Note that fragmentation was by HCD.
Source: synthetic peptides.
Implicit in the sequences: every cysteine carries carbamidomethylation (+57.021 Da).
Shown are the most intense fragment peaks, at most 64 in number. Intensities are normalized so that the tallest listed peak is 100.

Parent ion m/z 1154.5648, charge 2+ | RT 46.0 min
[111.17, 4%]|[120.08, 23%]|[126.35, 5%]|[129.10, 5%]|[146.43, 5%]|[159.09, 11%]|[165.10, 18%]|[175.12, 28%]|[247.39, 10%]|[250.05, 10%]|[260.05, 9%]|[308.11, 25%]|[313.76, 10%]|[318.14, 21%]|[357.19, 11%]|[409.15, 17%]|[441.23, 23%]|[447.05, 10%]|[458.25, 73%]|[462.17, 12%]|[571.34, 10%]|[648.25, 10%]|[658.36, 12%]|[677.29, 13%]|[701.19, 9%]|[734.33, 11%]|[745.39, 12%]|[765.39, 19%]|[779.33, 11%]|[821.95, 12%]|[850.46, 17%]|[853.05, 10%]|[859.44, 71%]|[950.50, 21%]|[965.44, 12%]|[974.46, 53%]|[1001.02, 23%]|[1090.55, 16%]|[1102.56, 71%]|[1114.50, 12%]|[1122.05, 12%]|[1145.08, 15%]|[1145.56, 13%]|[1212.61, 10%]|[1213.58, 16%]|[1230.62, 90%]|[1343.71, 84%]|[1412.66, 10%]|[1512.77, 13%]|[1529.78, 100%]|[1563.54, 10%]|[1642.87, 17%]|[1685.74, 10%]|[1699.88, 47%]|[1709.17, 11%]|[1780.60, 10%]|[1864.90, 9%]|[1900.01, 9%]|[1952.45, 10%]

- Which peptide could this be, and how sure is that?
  {"FCTAEGLWLQKDNSSLPWR": 0.99}

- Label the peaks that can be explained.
  1529.78 is y12, 1230.62 is y10, 1343.71 is y11, 458.25 is y3, 859.44 is y7, 1102.56 is y9, 974.46 is y8, 1699.88 is y14, 175.12 is y1, 308.11 is b2, 120.08 is imm(F), 441.23 is y3-NH3, 1001.02 is y17++, 950.50 is y16++, 765.39 is y12++, 409.15 is b3, 850.46 is y14++, 1642.87 is y13, 1213.58 is y10-NH3, 1145.56 is precursor-H2O++, 1512.77 is y12-NH3, 821.95 is y13++, 462.17 is b4-H2O, 965.44 is b8, 658.36 is y5, 745.39 is y6, 779.33 is b7, 357.19 is GLW internal, 159.09 is imm(W), 571.34 is y4, 648.25 is b6-H2O, 1212.61 is y10-H2O, 1900.01 is y16